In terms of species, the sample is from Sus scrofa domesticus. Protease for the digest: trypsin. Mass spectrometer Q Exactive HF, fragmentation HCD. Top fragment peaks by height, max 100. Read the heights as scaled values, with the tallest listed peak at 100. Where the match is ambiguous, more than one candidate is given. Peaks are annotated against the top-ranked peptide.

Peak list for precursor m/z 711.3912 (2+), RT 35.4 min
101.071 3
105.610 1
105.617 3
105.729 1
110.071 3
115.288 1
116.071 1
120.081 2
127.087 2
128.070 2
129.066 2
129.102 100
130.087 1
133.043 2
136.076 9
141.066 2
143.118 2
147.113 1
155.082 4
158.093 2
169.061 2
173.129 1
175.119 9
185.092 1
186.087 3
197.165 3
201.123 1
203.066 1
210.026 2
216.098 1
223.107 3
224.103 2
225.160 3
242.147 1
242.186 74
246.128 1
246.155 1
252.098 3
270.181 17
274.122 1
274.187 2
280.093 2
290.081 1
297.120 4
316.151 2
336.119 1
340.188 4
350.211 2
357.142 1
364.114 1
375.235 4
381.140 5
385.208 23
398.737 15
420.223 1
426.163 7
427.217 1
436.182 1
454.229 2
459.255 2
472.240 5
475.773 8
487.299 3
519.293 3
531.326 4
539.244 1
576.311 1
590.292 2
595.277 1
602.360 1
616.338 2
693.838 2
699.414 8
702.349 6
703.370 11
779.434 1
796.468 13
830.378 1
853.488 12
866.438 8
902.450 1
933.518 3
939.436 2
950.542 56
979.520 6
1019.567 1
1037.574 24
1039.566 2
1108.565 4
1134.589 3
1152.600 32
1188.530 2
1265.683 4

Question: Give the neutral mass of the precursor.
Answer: 1420.768 Da [(m/z − 1.00728) × 2].

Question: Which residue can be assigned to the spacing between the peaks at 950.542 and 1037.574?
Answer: The residue mass of serine (S) is 87.032, which matches the gap of 87.032.

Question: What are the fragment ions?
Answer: y1 +R at 175.119; y2 +V at 274.187; y3 +T at 375.235; y5 +GV at 531.326; y6 +A at 602.360; y7 +P at 699.414; y7^2 at 350.211; y8 +P at 796.468; y8^2 at 398.737; y9 +G at 853.488; y10 +P at 950.542; y10^2 at 475.773; y11 +S at 1037.574; y11^2 at 519.293; y12 +D at 1152.600; y13 +L at 1265.683; b2 +[+57.0215]-VL at 270.181; b3 +D at 385.208; b4 +S at 472.240; y1-NH3 at 158.093; y8-NH3 at 779.434; y10-NH3 at 933.518; y11-H2O at 1019.567; y12-H2O at 1134.589; b4-H2O at 454.229; a1 at 129.102; a2 at 242.186; int AG-CO at 101.071; int PG-CO at 127.087; int AG at 129.066; int PG at 155.082; int VT-CO at 173.129; int SP at 185.092; int VT at 201.123; int DS at 203.066; int LDS at 316.151; int DSPG at 357.142; int PGPPA at 420.223

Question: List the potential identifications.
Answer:
1) [+57.0215]-VLDSPGPPAGVTVR, 85%

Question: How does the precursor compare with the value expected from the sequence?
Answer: The calculated m/z is 711.3910, so the error is +0.3 ppm.